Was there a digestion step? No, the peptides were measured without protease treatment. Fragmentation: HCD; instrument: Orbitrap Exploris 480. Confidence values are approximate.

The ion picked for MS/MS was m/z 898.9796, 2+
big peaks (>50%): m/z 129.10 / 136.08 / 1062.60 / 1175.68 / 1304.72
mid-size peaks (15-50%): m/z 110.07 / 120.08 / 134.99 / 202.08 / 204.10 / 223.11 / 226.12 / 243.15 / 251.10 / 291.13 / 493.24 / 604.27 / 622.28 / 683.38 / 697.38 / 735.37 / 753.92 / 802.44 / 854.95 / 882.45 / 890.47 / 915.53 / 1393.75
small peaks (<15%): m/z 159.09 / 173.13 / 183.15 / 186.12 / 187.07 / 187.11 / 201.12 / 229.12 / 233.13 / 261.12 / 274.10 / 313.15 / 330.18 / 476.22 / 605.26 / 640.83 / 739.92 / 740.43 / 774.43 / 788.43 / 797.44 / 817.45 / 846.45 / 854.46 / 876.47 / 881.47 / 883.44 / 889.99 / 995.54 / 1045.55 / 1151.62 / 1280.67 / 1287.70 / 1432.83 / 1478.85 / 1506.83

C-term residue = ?
A, that is, alanine.

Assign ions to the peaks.
136.08: immonium Y
1304.72: y11
1062.60: y9
1175.68: y10
622.28: b5
890.47: parent-NH3^2
120.08: immonium F
697.38: b11^2
802.44: y7
915.53: y8
735.37: b6
753.92: b12^2
202.08: SN internal
243.15: NK internal
251.10: b2
204.10: y2
1393.75: b11
291.13: y3
604.27: b5-H2O
493.24: b4
223.11: a2
1506.83: b12
854.46: b14^2
605.26: b5-NH3
274.10: y3-NH3
201.12: IS internal
640.83: b10^2
797.44: b13^2
173.13: IS-CO internal
187.07: y2-NH3
1432.83: y12
1287.70: y11-NH3
817.45: y14^2
476.22: b4-NH3
1280.67: b10
788.43: b13-H2O^2
1151.62: b9
330.18: SNK internal

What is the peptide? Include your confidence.
YSNKEIFLRELISNA
Est. probability: 0.99
Alternatives: none

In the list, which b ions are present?
b2, b4, b5, b6, b9, b10, b11, b12, b13 and b14.

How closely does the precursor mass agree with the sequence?
Theory gives m/z 898.9807; the error is then -1.2 ppm.

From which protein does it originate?
Heat shock protein HSP 90-beta (HSP90AB1, P08238, Homo sapiens), residues 33 to 47 (other genes whose proteins hold it: 1).